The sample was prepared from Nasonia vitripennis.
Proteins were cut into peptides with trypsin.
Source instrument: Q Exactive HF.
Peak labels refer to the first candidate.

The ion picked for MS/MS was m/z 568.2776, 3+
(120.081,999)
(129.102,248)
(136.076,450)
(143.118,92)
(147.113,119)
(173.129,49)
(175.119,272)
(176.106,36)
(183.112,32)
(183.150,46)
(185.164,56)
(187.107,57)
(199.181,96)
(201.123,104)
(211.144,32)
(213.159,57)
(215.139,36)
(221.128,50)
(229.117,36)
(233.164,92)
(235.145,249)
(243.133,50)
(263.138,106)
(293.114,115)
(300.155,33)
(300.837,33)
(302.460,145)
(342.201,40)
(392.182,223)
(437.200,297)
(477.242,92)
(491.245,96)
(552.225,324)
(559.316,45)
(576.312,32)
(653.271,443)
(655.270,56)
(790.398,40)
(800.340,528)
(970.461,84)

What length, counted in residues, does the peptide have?
It has 14 residues.

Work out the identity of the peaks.
y1 = 175.119, y3 = 437.200, y4 = 552.225, y5 = 653.271, y6 = 800.340, b2 = 263.138, b3 = 392.182, b4 = 491.245, b7 = 790.398, a2 = 235.145, int. VL-CO = 185.164, int. EV-CO = 201.123, int. VL = 213.159, int. LE-CO = 215.139, int. EV = 229.117, int. LE = 243.133, int. YE = 293.114, int. LEG = 300.155, int. EVL = 342.201, imm F = 120.081, imm Y = 136.076

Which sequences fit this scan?
VYEVLEGIFTDMMR
Estimated probability: 99%

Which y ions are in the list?
y1, y3, y4, y5 and y6.

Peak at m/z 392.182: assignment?
m/z 392.182, ion b3, the first 3 residues (VYE), charge 1+.

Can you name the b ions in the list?
b2, b3, b4 and b7.